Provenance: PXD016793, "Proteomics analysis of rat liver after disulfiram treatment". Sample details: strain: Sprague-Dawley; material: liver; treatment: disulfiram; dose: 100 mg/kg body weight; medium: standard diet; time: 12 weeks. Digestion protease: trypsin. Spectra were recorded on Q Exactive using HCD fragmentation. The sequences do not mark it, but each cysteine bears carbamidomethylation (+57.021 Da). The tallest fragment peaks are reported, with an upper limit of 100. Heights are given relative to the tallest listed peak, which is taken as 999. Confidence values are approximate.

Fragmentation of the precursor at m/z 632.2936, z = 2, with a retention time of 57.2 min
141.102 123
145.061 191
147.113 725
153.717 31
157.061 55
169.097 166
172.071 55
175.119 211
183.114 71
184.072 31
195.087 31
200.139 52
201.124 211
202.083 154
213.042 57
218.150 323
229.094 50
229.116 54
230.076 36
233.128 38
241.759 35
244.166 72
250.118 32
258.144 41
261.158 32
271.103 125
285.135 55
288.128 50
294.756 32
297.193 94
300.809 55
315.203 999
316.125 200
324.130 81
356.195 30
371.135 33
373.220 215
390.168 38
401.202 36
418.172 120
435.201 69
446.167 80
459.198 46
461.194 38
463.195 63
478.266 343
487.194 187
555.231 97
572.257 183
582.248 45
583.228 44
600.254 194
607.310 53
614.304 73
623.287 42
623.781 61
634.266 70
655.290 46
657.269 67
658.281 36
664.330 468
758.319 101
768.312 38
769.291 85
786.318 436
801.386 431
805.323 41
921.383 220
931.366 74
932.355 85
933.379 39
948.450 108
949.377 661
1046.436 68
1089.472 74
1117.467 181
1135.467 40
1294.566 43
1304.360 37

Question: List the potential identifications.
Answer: SGGNFHGEYPAK (0.99)

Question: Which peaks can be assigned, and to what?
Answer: 141.102 = internal PA-CO; 145.061 = b2+; 147.113 = y1+; 169.097 = internal PA; 172.071 = internal GN; 184.072 = b3-H2O+; 195.087 = internal HG; 200.139 = y2-H2O+; 201.124 = y2-NH3+; 202.083 = b3+; 218.150 = y2+; 229.094 = internal GGN; 285.135 = internal FH; 288.128 = a4+; 297.193 = y3-H2O+; 315.203 = y3+; 316.125 = b4+; 324.130 = internal HGE; 390.168 = internal EYP; 401.202 = y7++; 435.201 = a5+; 446.167 = b5-NH3+; 463.195 = b5+; 478.266 = y4+; 487.194 = internal HGEY; 572.257 = a6+; 582.248 = b6-H2O+; 583.228 = b6-NH3+; 600.254 = b6+; 607.310 = y5+; 623.287 = parent-H2O++; 623.781 = parent-NH3++; 657.269 = b7+; 664.330 = y6+; 758.319 = a8+; 768.312 = b8-H2O+; 769.291 = b8-NH3+; 786.318 = b8+; 801.386 = y7+; 921.383 = a9+; 931.366 = b9-H2O+; 932.355 = b9-NH3+; 948.450 = y8+; 949.377 = b9+; 1046.436 = b10+; 1089.472 = a11+; 1117.467 = b11+

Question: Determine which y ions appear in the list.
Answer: y1, y2, y3, y4, y5, y6, y7 and y8.

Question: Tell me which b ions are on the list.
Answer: b2, b3, b4, b5, b6, b7, b8, b9, b10 and b11.

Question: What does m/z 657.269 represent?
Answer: Ion: b7+. m/z: 657.269. Corresponds to the first 7 residues (SGGNFHG), charge 1+.

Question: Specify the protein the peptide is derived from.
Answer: Histidine ammonia-lyase (Hal, P21213), residues 440 to 451.